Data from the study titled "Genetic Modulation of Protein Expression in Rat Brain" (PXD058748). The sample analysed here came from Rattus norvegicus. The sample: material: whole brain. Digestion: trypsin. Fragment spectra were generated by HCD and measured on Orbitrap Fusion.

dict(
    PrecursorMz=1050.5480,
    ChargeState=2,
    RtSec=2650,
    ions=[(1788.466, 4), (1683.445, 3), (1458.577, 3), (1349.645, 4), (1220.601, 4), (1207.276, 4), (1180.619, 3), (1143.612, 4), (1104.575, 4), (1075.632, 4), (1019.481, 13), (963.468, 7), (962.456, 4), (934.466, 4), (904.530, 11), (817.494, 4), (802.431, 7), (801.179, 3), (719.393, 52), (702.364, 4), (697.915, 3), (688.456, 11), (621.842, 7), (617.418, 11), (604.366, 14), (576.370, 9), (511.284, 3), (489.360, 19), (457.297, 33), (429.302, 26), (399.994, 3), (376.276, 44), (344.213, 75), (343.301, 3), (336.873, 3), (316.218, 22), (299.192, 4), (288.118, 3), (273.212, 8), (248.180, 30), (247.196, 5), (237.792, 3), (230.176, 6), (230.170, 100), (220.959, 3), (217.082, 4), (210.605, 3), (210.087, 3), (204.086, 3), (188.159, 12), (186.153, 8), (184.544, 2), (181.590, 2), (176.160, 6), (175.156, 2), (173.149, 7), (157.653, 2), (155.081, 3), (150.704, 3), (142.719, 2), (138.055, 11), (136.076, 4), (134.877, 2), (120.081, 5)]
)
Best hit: [TMT6plex]-NLFDM[Oxidation]C[Carbamidomethyl]GISEAQLK[TMT6plex]
Assignment confidence: very strong
Modifications: a TMT 6/10/11-plex tag on the N-terminus, oxidation on M5, carbamidomethylation on C6 and a TMT 6/10/11-plex tag on K14
Formula: C85[13C]8H152N20[15N]2O28S2
Calculated mass: 2099.0797 Da
Mass error: +0.8 ppm
Share of listed intensity explained: 69%
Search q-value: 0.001
Measured neutral mass: 2099.081 Da
Marked peaks: 120.081 immonium F | 217.082 internal SE | 230.170 tag ion | 288.118 internal SEA | 316.218 a1 | 344.213 b1 | 376.276 y1 | 429.302 a2 | 457.297 b2 | 489.360 y2 | 576.370 a3 | 604.366 b3 | 617.418 y3 | 688.456 y4 | 702.364 b4-NH3 | 719.393 b4 | 802.431 b5-CH4SO | 817.494 y5 | 904.530 y6 | 962.456 b6-CH4SO | 1019.481 b7-CH4SO